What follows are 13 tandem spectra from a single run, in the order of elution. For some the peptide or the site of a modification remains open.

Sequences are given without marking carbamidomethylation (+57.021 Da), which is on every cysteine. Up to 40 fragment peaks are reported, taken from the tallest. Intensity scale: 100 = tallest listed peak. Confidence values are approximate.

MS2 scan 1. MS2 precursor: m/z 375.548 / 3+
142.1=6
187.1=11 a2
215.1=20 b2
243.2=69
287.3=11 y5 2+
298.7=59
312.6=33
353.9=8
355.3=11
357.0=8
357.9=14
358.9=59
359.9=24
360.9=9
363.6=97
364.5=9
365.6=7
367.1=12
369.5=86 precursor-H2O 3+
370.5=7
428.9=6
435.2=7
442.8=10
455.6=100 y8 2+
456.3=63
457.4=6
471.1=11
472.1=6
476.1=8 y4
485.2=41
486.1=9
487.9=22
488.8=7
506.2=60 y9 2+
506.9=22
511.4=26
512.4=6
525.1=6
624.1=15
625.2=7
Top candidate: LTSLHPSIEK 40%

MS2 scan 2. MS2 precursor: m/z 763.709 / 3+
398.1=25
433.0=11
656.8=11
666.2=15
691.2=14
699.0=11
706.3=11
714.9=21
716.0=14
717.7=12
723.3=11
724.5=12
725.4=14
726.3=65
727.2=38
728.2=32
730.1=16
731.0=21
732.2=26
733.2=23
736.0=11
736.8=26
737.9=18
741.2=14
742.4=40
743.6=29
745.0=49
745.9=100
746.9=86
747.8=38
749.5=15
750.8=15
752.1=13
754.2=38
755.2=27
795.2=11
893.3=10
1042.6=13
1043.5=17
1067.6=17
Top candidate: unassigned

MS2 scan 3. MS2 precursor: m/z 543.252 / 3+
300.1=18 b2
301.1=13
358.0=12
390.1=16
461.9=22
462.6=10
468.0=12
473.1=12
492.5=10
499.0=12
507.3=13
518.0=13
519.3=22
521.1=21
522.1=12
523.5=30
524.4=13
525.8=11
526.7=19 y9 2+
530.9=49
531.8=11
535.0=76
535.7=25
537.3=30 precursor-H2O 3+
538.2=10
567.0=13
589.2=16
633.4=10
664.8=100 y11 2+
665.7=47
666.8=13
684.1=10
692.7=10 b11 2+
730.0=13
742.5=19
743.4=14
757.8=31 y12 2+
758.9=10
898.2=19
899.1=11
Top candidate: LWNYDHDPEDVPK 35%

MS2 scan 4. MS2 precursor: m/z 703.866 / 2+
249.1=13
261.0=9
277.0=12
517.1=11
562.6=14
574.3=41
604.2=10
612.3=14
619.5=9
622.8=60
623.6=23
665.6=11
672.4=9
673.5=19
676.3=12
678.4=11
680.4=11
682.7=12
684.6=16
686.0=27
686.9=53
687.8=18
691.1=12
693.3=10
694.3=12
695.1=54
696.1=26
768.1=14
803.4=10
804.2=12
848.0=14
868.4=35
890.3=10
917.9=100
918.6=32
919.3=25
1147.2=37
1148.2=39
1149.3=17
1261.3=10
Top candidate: no confident match

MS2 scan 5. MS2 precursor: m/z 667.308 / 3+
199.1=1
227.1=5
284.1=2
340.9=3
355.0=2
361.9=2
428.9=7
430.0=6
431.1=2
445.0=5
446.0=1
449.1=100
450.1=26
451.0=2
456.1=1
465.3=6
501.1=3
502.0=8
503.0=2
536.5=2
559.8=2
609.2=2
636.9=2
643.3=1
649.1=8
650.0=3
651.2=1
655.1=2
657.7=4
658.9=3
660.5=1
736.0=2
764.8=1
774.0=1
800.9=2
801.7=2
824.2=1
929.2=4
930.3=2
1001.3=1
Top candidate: no confident match

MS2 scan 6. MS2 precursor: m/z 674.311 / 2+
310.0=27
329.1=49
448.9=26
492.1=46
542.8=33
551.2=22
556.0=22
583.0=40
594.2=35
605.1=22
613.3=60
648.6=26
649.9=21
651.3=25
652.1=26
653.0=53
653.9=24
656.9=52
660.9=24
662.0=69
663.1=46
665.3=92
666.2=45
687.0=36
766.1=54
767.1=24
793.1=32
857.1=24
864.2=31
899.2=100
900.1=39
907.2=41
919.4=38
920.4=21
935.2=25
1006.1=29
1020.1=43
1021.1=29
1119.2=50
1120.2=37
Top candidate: unknown

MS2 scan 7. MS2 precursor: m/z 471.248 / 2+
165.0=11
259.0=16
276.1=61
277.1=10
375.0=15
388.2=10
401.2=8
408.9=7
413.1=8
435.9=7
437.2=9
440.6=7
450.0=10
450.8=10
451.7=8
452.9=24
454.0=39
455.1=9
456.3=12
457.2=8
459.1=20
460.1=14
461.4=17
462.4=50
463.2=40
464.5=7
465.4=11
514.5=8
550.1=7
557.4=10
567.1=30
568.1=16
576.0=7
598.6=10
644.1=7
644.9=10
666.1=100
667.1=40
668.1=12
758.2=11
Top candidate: no confident match

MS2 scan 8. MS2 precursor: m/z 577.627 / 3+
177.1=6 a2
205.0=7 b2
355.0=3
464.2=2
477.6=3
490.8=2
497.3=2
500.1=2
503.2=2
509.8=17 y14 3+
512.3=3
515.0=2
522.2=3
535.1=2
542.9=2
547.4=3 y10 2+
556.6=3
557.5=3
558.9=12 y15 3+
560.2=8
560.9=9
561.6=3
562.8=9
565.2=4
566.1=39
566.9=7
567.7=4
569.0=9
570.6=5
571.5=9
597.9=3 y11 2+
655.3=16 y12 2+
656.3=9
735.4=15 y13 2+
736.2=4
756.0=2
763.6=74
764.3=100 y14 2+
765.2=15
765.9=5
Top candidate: GFGCDTATVVNILAHR 90%
Bonds covered: 6 of 15 | Residues the ladder does not order: A7-R16

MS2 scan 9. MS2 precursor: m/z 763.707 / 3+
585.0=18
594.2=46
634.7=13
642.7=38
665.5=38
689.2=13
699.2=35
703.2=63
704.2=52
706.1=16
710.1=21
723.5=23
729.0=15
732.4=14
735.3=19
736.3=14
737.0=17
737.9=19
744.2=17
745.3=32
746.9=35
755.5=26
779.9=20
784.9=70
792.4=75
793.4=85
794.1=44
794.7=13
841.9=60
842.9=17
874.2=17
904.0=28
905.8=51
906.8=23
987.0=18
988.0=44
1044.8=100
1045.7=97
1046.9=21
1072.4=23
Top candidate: no peptide assigned

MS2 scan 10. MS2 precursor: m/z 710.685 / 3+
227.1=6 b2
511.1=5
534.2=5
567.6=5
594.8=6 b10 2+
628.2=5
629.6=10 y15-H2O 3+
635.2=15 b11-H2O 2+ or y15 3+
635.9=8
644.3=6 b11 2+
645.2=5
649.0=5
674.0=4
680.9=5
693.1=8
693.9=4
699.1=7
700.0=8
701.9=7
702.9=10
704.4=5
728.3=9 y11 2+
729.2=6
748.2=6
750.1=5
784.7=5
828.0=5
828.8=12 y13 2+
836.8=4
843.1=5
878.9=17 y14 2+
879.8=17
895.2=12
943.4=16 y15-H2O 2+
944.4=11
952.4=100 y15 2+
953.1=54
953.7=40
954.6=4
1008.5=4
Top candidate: ILFTSLCHTDVYFWEAK 95%
Bonds covered: 6 of 16 | Residues the ladder does not order: S5-L6, C7-D10, Y12-K17

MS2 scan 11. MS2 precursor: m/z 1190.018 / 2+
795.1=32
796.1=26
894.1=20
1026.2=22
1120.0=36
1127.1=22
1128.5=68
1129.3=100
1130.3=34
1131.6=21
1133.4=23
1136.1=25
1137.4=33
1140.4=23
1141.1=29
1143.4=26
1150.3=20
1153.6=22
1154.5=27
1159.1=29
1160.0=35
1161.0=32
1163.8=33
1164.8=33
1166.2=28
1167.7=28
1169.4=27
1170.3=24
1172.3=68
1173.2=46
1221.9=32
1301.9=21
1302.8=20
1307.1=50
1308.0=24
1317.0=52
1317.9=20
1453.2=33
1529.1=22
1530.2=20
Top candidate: none found

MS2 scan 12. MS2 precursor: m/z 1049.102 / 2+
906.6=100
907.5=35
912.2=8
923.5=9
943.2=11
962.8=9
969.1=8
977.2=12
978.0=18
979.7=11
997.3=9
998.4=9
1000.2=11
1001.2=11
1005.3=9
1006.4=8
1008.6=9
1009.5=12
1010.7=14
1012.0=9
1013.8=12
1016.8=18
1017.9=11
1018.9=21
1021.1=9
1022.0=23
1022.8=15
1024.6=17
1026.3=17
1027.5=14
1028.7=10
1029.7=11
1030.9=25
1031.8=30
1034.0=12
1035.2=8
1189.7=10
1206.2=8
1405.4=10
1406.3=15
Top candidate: no confident match

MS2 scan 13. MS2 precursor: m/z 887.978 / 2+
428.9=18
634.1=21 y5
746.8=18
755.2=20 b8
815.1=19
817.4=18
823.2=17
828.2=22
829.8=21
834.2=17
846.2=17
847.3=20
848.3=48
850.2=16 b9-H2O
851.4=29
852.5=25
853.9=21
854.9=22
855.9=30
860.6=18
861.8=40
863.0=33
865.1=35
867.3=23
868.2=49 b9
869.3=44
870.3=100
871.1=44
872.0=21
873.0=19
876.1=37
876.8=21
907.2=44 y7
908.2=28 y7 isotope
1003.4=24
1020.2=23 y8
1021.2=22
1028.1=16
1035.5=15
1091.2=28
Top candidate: GLVDLDAALCLCTILK 50%

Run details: Untargeted LC-MS runs of samples labelled Opuntia (prickly pear cactus), in two groups coded E and EndoR that were acquired on different occasions. The protease used was trypsin. The method of fragmentation was CID. The fragment scans are low resolution (about ±0.5 m/z).